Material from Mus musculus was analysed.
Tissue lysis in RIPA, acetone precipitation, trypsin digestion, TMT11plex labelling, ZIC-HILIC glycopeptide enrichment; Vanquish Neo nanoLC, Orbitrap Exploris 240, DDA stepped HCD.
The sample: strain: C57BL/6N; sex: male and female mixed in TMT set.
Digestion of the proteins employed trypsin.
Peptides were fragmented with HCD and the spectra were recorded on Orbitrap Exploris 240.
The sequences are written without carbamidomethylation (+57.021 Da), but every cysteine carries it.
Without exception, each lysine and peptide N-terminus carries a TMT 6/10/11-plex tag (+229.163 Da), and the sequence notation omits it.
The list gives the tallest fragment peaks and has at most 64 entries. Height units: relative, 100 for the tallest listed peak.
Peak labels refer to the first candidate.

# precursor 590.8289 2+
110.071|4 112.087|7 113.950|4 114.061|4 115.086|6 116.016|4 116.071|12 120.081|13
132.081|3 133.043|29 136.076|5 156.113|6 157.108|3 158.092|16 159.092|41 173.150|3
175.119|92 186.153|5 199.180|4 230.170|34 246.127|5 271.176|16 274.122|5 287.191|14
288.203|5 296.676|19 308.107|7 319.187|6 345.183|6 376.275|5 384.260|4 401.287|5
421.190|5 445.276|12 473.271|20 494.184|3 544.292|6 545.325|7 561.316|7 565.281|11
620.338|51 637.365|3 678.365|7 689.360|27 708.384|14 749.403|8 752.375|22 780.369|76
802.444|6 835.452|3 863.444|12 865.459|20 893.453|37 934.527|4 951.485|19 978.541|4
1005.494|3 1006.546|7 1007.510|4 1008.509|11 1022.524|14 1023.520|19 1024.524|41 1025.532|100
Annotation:
ion	m/z
y1 +R	175.119
y2 +L	288.203
y3 +L	401.287
y4 +C	561.316
y5 +F	708.384
b1 +G	287.191
b2 +W	473.271
b3 +F	620.338
b4 +C	780.369
b5 +L	893.453
b6 +L	1006.546
y1-H2O	157.108
y1-NH3	158.092
y2-NH3	271.176
y3-NH3	384.260
y4-NH3	544.292
a2	445.276
a4	752.375
a5	865.459
a6	978.541
int(CL-CO)	246.127
int(CL)	274.122
int(FC)	308.107
int(FCL)	421.190
int(WFC)	494.184
imm R-NH3	112.087
imm F	120.081
imm C(cam)	133.043
imm W	159.092
whole tag	230.170
Best hit: GWFCLLR
Confidence: confident
Calculated monoisotopic mass: 1179.6426 Da
Precursor mass error: +0.6 ppm
Explained intensity: 59%
Taxon: Mus musculus
Neutral mass: 1179.643 Da